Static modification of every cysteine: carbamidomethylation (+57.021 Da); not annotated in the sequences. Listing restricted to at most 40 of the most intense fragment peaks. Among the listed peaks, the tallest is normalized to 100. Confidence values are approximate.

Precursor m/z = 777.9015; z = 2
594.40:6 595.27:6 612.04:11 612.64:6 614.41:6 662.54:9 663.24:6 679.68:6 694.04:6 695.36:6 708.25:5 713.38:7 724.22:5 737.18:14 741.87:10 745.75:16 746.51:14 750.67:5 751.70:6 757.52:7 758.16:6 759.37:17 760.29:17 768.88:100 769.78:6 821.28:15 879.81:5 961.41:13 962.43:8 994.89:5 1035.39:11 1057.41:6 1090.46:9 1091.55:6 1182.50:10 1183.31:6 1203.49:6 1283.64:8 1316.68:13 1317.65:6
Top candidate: HTLLEGGSVM(ox)EIPR
How sure: 99%
Chemical formula: C66H111N19O22S; Calculated mass: 1553.7872 Da; Mass error: +0.8 ppm; Explained intensity: 46%; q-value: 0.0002; From protein: Beta-fructofuranosidase (KP509_20G018500, A0A8T2SHB2); Residues: 499-512; Organism: Ceratopteris richardii; Stretches of unproven order: H1-T2, V9-I12, P13-R14
Ions assigned: y6+ at 760.29; y9+ at 961.41; y10+ at 1090.46; y11+ at 1203.49; y12+ at 1316.68; b5+ at 594.40; b7+ at 708.25; b12+ at 1283.64; parent-H2O++ at 768.88; y9+ isotope at 962.43; y10+ isotope at 1091.55; y12+ isotope at 1317.65

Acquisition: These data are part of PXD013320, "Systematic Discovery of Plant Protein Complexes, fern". Organism: Ceratopteris richardii. The sample: run type: fraction series; material: frond extract; extract: native extract, size exclusion chromatography. Digestion protease: trypsin. Acquisition was done on Orbitrap Fusion. Low-resolution MS/MS; allow 0.5 m/z on fragment masses.